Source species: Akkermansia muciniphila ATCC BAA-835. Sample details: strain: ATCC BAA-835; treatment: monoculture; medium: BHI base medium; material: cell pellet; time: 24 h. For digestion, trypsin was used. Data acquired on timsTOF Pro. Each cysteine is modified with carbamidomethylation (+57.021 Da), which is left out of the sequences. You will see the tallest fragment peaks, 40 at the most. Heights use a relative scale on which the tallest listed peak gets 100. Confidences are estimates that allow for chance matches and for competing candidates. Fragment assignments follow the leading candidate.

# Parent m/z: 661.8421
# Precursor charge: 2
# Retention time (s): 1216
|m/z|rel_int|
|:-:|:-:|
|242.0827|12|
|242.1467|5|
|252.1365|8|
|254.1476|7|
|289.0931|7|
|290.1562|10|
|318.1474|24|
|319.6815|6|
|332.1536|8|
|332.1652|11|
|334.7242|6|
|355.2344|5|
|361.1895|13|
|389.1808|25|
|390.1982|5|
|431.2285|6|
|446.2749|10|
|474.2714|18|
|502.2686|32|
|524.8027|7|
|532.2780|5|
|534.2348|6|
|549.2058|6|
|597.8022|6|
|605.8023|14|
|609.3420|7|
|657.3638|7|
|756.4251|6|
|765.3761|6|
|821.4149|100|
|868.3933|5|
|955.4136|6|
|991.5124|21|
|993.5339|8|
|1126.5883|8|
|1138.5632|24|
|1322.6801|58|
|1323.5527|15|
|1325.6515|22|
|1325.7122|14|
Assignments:
ion	m/z
y6	821.4149
precursor	1322.6801
b5	502.2686
b4	389.1808
M(ox)GI internal	318.1474
y9	1138.5632
y8	991.5124
a5	474.2714
a4	361.1895
b3	332.1652
y3	446.2749
y4	609.3420
Likeliest peptide: LAM(ox)GIPDYWIK (prob. 0.99)
PTMs: oxidation on M3
Theoretical neutral mass: 1321.6740 Da
Explained intensity: 60%
Cleavages seen: 6 of 10
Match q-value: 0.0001
Protein: 1,4-alpha-glucan branching enzyme (Amuc_1751, B2UML3)
Protein's organism: Akkermansia muciniphila
Neutral mass: 1321.670 Da